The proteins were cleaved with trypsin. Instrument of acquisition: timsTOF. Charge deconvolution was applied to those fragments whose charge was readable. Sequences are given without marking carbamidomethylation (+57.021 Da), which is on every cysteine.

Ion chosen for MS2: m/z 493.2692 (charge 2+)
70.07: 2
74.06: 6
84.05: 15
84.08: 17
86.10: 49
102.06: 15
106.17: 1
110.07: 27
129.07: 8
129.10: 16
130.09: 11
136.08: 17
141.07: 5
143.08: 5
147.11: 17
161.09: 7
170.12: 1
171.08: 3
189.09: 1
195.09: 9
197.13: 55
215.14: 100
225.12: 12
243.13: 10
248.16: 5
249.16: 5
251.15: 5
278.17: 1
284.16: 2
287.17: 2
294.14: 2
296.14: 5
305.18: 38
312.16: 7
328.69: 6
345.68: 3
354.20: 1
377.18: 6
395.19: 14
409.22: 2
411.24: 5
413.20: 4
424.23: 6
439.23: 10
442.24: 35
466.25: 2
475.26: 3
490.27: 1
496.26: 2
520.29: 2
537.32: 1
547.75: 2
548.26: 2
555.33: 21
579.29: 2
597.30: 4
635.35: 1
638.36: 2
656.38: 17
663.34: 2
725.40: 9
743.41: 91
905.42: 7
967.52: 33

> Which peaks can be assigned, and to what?
215.14 is a2, 743.41 is y7, 86.10 is L/I immonium, 305.18 is y3, 442.24 is y4, 110.07 is H immonium, 555.33 is y5, 147.11 is y1, 84.08 is K-NH3 immonium, 656.38 is y6, 129.10 is y1-H2O, 84.05 is E-H2O immonium, 102.06 is a1, 225.12 is b2-H2O, 130.09 is y1-NH3, 243.13 is b2, 439.23 is internal STLH, 725.40 is y7-H2O, 195.09 is internal HG, 161.09 is internal ST-CO, 312.16 is b3-H2O, 74.06 is T immonium, 424.23 is y4-H2O, 328.69 is y6 2+, 248.16 is y2, 296.14 is internal HGT, 251.15 is internal LH, 413.20 is b4-H2O, 171.08 is internal ST-H2O, 638.36 is y6-H2O, 287.17 is y3-H2O, 409.22 is internal TLHG, 663.34 is b6-H2O, 278.17 is y5 2+, 537.32 is y5-H2O, 189.09 is internal ST

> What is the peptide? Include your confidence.
ELSTLHGTK 0.99

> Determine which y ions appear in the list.
y1, y2, y3, y4, y5, y6 and y7.

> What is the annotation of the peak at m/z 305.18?
mz=305.18; ion=y3; description=the last 3 residues (GTK), charge 1+

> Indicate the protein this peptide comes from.
Carboxypeptidase B (Cpb1, B2RS76), residues 335 to 343.

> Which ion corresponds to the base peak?
It is a2 at m/z 215.14: the first 2 residues (EL), charge 1+, minus CO.